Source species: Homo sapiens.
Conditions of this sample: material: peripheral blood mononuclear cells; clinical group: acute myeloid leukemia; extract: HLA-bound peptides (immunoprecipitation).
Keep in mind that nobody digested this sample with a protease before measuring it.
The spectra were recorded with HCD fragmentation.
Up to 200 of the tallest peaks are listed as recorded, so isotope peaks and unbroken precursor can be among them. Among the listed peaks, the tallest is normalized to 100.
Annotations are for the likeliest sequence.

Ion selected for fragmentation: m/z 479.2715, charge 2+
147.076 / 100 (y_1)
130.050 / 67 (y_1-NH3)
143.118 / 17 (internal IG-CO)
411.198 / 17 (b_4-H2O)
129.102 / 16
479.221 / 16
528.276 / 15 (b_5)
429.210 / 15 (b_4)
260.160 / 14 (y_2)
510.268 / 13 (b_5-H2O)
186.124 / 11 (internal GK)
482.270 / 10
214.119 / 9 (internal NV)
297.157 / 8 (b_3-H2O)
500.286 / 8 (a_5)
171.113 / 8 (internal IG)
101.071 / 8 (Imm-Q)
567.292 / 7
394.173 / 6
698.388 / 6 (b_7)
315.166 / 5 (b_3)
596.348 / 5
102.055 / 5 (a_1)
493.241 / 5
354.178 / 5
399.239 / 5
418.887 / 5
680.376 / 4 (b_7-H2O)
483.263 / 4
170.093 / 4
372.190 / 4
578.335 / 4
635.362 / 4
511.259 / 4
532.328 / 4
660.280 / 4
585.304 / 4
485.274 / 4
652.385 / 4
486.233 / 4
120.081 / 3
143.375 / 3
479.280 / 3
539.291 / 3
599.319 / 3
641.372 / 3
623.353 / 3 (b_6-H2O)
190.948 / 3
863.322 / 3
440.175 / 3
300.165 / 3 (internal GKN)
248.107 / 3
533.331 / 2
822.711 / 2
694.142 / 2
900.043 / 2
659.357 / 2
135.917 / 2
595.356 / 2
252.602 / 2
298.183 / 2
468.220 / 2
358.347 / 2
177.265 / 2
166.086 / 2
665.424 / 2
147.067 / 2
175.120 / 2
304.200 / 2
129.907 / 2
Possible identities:
#1 EGKNVIGLQ	high
Modified residues: none | Calculated mass: 956.5291 Da | Cleavages seen: 5 of 8 | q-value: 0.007 | Taxon: Homo sapiens | Measured neutral mass: 956.528 Da | Order not shown by the fragments: E1-K3, I6-G7